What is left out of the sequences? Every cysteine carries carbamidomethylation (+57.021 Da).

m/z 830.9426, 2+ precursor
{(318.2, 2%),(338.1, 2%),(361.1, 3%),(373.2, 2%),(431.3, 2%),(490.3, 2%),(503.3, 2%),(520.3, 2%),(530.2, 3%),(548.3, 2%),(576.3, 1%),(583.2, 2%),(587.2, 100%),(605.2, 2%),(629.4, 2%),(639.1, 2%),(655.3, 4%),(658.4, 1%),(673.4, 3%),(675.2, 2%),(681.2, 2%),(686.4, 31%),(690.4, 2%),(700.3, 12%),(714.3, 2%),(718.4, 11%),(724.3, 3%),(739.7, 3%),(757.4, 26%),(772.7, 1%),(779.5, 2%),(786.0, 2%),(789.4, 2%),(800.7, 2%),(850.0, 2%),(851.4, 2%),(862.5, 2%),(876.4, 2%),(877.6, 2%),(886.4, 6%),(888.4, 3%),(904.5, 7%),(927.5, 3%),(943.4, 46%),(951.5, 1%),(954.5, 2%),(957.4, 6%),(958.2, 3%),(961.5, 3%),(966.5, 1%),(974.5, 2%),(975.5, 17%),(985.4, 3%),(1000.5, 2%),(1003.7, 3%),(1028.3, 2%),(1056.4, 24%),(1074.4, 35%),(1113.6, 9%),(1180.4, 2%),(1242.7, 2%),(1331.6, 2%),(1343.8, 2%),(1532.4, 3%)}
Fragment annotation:
ion	m/z
y3+	361.1
y5+	587.2
y6+	686.4
y7+	757.4
y8+	943.4
y9+	1056.4
y10+	1113.6
b5+	548.3
b6+	605.2
b7+	718.4
b8+	904.5
b9+	975.5
b10+	1074.4
b5-H2O+	530.2
b7-H2O+	700.3
b8-H2O+	886.4
b9-H2O+	957.4
a7+	690.4
b9-H2O+ M+1	958.2
Candidate: VFATEGIWAVPEVSR (firm)
PTMs: none; Calculated monoisotopic mass: 1659.8621 Da; Order taken from the database: V1-E5, P11-E12, V13-R15

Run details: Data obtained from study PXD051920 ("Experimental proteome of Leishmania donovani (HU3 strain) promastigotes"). The sample comes from Leishmania donovani. Mid-log promastigotes lysed in SDS/urea buffer; S-Trap trypsin digestion or short-run SDS-PAGE in-gel digestion with trypsin or chymotrypsin; C18 desalting; nanoLC (180 min gradient, C18) on LTQ-Orbitrap Velos Pro, top-20 DDA with dynamic exclusion. Recorded for this sample: strain: HU3; material: promastigote cells; time: mid-logarithmic growth phase; medium: RPMI with 10% fetal bovine serum and hemin. Digestion was done with trypsin. Tandem mass spectra were obtained on LTQ Orbitrap Velos. Fragments were measured at unit resolution, so match them within 0.5 m/z.